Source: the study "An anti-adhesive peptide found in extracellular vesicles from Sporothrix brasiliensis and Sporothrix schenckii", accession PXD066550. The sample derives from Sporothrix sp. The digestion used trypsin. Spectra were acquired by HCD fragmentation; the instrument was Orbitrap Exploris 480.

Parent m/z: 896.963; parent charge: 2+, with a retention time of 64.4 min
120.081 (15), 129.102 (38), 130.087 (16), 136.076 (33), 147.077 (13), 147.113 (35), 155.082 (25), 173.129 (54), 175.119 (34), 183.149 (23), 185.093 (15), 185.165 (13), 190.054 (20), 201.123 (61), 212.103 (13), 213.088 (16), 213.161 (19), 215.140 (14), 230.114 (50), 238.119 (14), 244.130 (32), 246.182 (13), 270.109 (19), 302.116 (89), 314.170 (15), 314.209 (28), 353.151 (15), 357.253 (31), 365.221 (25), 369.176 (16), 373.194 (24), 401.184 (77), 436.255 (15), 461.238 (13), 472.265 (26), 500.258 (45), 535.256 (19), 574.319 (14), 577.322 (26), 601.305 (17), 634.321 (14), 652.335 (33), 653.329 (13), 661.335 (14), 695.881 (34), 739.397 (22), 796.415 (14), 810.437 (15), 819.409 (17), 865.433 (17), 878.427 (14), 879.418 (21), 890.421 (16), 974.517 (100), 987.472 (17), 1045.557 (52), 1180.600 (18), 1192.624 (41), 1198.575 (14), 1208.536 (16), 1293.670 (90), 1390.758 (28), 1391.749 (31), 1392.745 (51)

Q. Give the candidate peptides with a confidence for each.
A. PGM(+15.99)VVTFAPSNVTTEVK (prob. 95%)

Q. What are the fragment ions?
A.
120.081 immonium F
129.102 y1-H2O
130.087 y1-NH3
147.113 y1
155.082 b2
173.129 int. VT-CO
185.093 int. PS
201.123 int. VT
238.119 b3-CH4SO
246.182 y2
302.116 b3
373.194 a4
401.184 b4
436.255 b5-CH4SO
500.258 b5
577.322 y5
601.305 b6
819.409 b8
974.517 y9
1045.557 y10
1192.624 y11
1293.670 y12
1392.745 y13

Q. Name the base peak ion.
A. That's y9 at m/z 974.517, in other words the last 9 residues (PSNVTTEVK), charge 1+.